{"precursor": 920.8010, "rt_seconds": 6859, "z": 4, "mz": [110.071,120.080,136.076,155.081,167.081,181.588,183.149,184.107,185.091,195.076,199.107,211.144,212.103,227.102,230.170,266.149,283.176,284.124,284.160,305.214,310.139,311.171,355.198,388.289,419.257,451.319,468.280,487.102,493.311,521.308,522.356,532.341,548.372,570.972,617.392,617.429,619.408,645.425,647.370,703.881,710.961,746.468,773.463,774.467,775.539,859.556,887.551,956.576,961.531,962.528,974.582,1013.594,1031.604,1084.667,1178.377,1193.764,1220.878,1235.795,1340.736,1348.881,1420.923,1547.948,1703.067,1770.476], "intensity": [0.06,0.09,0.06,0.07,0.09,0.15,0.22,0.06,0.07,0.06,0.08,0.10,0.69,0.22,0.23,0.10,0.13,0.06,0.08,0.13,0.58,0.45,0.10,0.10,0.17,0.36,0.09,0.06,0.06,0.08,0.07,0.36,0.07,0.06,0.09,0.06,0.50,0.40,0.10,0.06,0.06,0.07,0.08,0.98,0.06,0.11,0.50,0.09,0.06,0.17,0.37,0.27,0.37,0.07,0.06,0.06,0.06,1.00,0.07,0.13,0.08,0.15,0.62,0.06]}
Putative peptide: [+304.2071]-NLLEISGPETVPLPNVPSVALPSK[+304.2071]PAK[+304.2071] 0.99
Mods: a TMTpro tag on the N-terminus, a TMTpro tag on K24 and a TMTpro tag on K27 | Precursor error: +0.1 ppm | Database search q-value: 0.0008 | Protein match: Charged multivesicular body protein 4b (Chmp4b, Q9D8B3) | Residues: 179-205 | Organism: Mus musculus
Labelled peaks:
y6+: 1235.795
b4+: 774.467
PN internal: 212.103
y11+: 1703.067
y3+: 619.408
b5+: 887.551
PNV internal: 311.171
b3+: 645.425
b6+: 974.582
b7+: 1031.604
y1+: 451.319
b2+: 532.341
b7-H2O+: 1013.594
PL-CO internal: 183.149
PE internal: 227.102
b1+: 419.257
cleaved tag: 305.214
y7+: 1348.881
a5+: 859.556
PL internal: 211.144
ISGP internal: 355.198
VPS-H2O internal: 266.149
PS-H2O internal: 167.081
b6-H2O+: 956.576
PSVAL internal: 468.280
PSK[+304.2071] internal: 617.392
PLPNV internal: 521.308
PE-CO internal: 199.107
VPS internal: 284.160
y2+: 522.356
b10-H2O+: 1340.736
PS internal: 185.091
a4+: 746.468
GP internal: 155.081
a3+: 617.429
GPE internal: 284.124
PN-CO internal: 184.107

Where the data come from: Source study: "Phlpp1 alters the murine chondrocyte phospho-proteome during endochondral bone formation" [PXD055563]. This one is from Mus musculus. Sample details: material: chondrocytes; extract: total protein (unenriched); fraction: 05. The digestion used trypsin. Instrument: Orbitrap Fusion Lumos.